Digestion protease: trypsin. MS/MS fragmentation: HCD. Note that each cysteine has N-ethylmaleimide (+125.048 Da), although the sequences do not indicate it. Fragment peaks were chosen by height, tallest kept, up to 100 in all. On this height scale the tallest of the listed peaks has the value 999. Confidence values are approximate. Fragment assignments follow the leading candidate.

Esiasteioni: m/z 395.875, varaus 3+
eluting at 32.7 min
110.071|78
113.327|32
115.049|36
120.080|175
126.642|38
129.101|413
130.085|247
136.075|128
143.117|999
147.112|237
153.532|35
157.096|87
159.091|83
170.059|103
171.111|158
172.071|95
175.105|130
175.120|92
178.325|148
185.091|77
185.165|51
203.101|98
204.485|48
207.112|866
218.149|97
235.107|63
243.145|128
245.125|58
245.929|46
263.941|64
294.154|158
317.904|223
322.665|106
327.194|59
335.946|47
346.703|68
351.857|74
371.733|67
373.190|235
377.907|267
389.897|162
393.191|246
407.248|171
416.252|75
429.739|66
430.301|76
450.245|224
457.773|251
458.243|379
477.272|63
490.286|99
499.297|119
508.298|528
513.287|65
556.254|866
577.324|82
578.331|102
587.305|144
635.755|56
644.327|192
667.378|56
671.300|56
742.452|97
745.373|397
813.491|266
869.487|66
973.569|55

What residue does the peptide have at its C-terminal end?
R, that is, arginine.

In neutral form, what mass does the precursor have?
Computed: 1184.603 Da. Method: (m/z − 1.00728) × 3.

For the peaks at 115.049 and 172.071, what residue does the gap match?
The two peaks differ by 57.022; this matches glycine (G), residue mass 57.021.

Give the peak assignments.
110.071  Imm-H
115.049  b2
120.080  Imm-F
172.071  b3
175.120  y1
294.154  y5^2+
322.665  y6^2+
373.190  y7^2+
429.739  y8^2+
450.245  y4
458.243  y9^2+
587.305  y5
644.327  y6
745.373  y7

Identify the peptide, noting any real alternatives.
1. GGGVGITGHGAFR, 99%

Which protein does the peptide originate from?
3-hydroxyisobutyryl-CoA hydrolase (FGENESH: predicted gene_7.106, A0A0K3CH59, Rhodotorula toruloides), residues 162 to 174 (shared; other genes: 2).

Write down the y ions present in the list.
y1, y4, y5, y6, y7, y8 and y9.

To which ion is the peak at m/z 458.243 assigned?
m/z 458.243: y9^2+, the last 9 residues (GITGHGAFR), charge 2+.

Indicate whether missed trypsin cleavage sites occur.
It has none.